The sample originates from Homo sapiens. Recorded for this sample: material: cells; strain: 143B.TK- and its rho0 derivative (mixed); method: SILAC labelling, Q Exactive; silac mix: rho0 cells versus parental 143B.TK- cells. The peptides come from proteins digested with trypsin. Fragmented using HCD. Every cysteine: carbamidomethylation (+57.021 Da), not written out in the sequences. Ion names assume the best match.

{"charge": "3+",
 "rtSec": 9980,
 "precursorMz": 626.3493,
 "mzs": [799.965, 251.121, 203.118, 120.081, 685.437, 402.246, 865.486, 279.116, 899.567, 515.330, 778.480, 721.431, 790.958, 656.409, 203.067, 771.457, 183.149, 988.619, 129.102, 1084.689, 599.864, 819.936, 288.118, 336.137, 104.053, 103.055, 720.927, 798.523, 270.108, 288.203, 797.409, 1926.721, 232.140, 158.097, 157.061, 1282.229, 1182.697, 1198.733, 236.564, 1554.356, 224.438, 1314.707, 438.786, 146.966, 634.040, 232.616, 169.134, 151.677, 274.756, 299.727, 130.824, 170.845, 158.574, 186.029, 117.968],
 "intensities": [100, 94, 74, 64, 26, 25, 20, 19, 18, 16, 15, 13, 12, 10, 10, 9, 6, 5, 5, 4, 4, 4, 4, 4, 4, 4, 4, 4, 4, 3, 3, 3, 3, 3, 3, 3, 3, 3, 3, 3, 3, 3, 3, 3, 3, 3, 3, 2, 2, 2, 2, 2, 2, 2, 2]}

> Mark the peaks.
104.053 imm M, 120.081 imm F, 232.140 y2, 251.121 a2, 270.108 int GTE-H2O, 279.116 b2, 288.118 int GTE, 336.137 b3, 402.246 y4, 515.330 y5, 599.864 y12^2, 656.409 y13^2, 685.437 y7, 720.927 y14^2, 771.457 y15^2, 790.958 y16-H2O^2, 798.523 y8, 799.965 y16^2, 865.486 y17^2, 899.567 y9, 1084.689 y11, 1198.733 y12

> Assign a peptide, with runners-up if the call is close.
FMGTELNGKTLGILGLGR [almost certain, 99%]

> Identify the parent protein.
D-3-phosphoglycerate dehydrogenase (PHGDH, O43175), residues 138 to 155.